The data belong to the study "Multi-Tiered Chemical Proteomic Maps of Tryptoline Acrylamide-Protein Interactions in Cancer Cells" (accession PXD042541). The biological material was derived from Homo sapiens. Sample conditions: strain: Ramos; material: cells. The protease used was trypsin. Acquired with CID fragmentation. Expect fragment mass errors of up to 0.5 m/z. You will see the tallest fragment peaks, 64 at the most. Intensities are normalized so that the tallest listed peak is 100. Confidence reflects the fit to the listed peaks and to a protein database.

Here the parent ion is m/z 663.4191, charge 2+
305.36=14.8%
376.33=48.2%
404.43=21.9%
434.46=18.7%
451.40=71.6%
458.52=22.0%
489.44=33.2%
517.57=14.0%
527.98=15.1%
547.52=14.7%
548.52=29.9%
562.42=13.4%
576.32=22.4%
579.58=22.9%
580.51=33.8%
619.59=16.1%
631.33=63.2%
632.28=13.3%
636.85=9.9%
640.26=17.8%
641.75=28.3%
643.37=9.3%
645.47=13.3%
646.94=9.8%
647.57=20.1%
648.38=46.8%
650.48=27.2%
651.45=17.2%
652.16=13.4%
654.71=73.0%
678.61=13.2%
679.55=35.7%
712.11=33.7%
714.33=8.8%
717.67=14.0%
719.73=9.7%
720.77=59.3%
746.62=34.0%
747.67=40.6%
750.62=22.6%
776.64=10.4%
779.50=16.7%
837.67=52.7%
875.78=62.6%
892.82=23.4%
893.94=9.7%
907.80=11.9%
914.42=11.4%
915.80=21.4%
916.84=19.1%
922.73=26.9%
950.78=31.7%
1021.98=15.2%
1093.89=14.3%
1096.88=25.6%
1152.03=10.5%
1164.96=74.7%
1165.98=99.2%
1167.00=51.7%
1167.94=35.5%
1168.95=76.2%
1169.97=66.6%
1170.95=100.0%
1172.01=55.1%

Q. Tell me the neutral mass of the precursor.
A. The neutral mass is 1324.824 Da, from (m/z − 1.00728) × 2.

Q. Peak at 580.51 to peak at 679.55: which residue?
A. The peaks are 99.04 apart, matching valine (V) with residue mass 99.07.

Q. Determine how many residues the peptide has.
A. Number of residues: 7.

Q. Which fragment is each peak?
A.
451.40  y1
580.51  y2
679.55  y3
750.62  y4
837.67  y5
950.78  y6
376.33  b1
489.44  b2
647.57  b4
746.62  b5
875.78  b6
434.46  y1-NH3
548.52  a3
619.59  a4
654.71  prec-H2O^2

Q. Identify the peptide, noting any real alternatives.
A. [TMTpro]-AISAVEK[TMTpro]
Reliability: 99%

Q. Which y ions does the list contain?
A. y1, y2, y3, y4, y5 and y6.

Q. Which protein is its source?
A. Separin (ESPL1, Q14674), residues 271 to 277.